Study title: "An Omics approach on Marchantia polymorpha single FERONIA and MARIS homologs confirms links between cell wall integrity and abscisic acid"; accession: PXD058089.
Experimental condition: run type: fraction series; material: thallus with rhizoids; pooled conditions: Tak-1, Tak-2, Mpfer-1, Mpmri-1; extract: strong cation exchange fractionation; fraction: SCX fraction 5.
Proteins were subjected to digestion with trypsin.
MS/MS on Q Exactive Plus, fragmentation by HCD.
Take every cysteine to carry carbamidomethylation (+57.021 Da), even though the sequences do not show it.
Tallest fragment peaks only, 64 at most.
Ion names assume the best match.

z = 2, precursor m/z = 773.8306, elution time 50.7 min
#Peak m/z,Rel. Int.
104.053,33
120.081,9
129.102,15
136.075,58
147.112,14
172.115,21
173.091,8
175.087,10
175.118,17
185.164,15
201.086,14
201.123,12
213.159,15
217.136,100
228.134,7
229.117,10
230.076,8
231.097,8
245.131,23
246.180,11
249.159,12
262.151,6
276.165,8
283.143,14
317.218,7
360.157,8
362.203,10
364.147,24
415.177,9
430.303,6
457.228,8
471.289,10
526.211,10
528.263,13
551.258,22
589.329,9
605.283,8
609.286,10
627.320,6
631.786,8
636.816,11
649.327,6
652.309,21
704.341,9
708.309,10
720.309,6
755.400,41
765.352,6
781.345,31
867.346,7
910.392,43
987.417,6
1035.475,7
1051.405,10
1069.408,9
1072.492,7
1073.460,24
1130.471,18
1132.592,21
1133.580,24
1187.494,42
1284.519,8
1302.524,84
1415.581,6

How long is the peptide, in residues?
Peptide length = 14 residues.

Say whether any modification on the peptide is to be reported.
None to report.

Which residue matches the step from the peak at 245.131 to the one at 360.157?
The observed gap, 115.026, agrees with the residue mass of aspartate (D), 115.027.

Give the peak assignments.
| m/z | ion |
|---|---|
| 175.118 | y1 +R |
| 262.151 | y2 +S |
| 551.258 | y5 +GTM |
| 652.309 | y6 +T |
| 781.345 | y7 +E |
| 910.392 | y8 +E |
| 1073.460 | y9 +Y |
| 1130.471 | y10 +G |
| 1187.494 | y11 +G |
| 1302.524 | y12 +D |
| 708.309 | y13^2 +L |
| 245.131 | b2 +ML |
| 360.157 | b3 +D |
| 1284.519 | y12-H2O |
| 217.136 | a2 |
| 201.123 | int. LD-CO |
| 229.117 | int. LD |
| 230.076 | int. DGG |
| 231.097 | int. ET |
| 104.053 | M immonium |
| 136.075 | Y immonium |

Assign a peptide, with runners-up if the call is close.
MLDGGYEETGTMSR, 99%

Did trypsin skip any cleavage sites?
None.